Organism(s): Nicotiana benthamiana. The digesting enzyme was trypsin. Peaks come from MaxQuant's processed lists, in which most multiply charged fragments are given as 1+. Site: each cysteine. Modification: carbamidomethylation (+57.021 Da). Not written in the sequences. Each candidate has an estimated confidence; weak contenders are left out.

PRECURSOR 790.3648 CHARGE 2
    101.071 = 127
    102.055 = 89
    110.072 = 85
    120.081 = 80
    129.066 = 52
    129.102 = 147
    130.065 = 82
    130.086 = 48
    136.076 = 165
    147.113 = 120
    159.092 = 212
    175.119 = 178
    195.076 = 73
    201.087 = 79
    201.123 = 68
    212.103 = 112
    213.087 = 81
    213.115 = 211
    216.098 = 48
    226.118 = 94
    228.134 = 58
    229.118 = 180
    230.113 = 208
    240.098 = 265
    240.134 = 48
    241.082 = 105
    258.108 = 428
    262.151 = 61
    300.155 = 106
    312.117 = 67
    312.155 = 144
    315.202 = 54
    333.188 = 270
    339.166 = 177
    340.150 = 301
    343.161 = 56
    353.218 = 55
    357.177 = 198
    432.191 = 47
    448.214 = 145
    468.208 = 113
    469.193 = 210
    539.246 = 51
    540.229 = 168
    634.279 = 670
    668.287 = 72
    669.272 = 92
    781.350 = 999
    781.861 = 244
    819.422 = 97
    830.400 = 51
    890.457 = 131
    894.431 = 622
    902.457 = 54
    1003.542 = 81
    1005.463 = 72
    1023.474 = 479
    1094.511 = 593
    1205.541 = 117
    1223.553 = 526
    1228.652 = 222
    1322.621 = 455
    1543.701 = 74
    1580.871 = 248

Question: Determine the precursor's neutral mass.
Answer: Using (m/z − 1.00728) × 2, the mass is 1578.715 Da.

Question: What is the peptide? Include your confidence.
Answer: QEVEAELFGEDASR (very high)

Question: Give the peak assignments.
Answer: a1 = 101.07; imm E = 102.06; imm F = 120.08; y1 = 175.12; int. EA = 201.09; int. EV-CO = 201.12; int. EV = 229.12; a2 = 230.11; b2-H2O = 240.10; b2-NH3 = 241.08; b2 = 258.11; y2 = 262.15; int. VEA = 300.16; y3 = 333.19; b3-H2O = 339.17; b3-NH3 = 340.15; b3 = 357.18; y4 = 448.21; b4-H2O = 468.21; b4-NH3 = 469.19; b5-H2O = 539.25; b5-NH3 = 540.23; y6 = 634.28; b6-H2O = 668.29; b6-NH3 = 669.27; y7 = 781.35; y8 = 894.43; y9-H2O = 1005.46; y9 = 1023.47; y10 = 1094.51; y11-H2O = 1205.54; y11 = 1223.55; y12 = 1322.62